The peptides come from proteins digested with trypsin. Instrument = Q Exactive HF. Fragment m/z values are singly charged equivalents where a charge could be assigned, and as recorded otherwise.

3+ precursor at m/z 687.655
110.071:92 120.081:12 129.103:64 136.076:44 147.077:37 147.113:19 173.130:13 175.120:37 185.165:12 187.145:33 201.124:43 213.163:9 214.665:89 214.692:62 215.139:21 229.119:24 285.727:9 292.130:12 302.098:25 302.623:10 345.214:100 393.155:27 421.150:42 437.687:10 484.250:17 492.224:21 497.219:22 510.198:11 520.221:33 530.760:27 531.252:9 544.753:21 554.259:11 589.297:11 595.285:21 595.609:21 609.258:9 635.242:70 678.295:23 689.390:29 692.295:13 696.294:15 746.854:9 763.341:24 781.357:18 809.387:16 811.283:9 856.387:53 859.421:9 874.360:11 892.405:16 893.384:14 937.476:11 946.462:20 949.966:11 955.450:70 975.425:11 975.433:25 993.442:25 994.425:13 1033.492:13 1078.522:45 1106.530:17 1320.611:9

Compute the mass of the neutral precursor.
Using (m/z − 1.00728) × 3, the mass is 2059.943 Da.

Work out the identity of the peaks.
imm. H at 110.071 | y2+ at 147.077 | a4+ at 393.155 | b4+ at 421.150 | b8-H2O++ at 437.687 | y5+ at 484.250 | a5+ at 492.224 | b9++ at 497.219 | int DQEH at 510.198 | b5+ at 520.221 | b10-H2O++ at 544.753 | y6-H2O+ at 595.285 | b6+ at 635.242 | b7+ at 763.341 | y8+ at 856.387 | b8-H2O+ at 874.360 | b16-H2O++ at 892.405 | y9+ at 955.450 | b9-H2O+ at 975.425 | b9+ at 993.442 | a10+ at 1078.522 | b10+ at 1106.530 | b12+ at 1320.611

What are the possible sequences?
* (-17.03)-QDGHVDKETIVDQEHSLAG (confidence 99%)